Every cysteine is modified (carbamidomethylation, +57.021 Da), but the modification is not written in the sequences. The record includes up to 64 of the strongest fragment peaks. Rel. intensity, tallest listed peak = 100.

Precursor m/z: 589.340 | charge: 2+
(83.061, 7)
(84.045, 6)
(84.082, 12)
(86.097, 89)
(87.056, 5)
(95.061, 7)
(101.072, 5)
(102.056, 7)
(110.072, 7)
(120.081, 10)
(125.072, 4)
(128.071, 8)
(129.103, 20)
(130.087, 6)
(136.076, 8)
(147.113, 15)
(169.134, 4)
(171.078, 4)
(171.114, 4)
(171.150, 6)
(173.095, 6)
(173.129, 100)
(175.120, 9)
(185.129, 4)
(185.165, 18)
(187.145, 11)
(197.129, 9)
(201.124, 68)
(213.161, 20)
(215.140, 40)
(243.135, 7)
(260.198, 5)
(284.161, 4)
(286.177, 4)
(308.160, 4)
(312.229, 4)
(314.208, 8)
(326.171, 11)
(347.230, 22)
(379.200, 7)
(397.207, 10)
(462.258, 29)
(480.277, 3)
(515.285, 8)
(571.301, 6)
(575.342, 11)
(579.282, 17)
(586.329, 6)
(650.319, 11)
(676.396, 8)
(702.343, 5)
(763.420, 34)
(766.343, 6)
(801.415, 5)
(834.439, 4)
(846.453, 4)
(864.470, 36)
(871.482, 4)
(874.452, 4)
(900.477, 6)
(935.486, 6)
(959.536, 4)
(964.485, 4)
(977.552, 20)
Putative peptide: SLLTSTIN(deam)SIK
Certainty: 99%
Modifications: deamidation on N8 | Calculated mass: 1176.6602 Da | Explained intensity: 66% | Bond coverage: 9 of 10 | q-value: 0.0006 | Neutral mass: 1176.665 Da | Stretches of unproven order: S1-L2
Peak annotations:
mz,ion
84.08,imm K-17
86.10,imm L/I
129.10,y1-18
130.09,y1-17
147.11,y1
173.13,a2
187.15,int. LT-28
197.13,int. LT-18
201.12,b2
215.14,int. LT
260.20,y2
314.21,b3
347.23,y3
462.26,y4
480.28,y9-18^2+
575.34,y5
676.40,y6
763.42,y7
846.45,y8-18
864.47,y8
900.48,b9-18
959.54,y9-18
977.55,y9

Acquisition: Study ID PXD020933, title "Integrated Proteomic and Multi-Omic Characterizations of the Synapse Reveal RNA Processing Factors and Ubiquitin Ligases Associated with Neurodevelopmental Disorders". The study covers Homo sapiens and Mus musculus. Experimental condition: material: cortex; genotype: wild type; treatment: immunoprecipitation with anti-CUL3; time: adult; extract: immunoprecipitate. Proteins were proteolysed with trypsin. The fragmentation method was HCD, and the measurements were made on Q Exactive.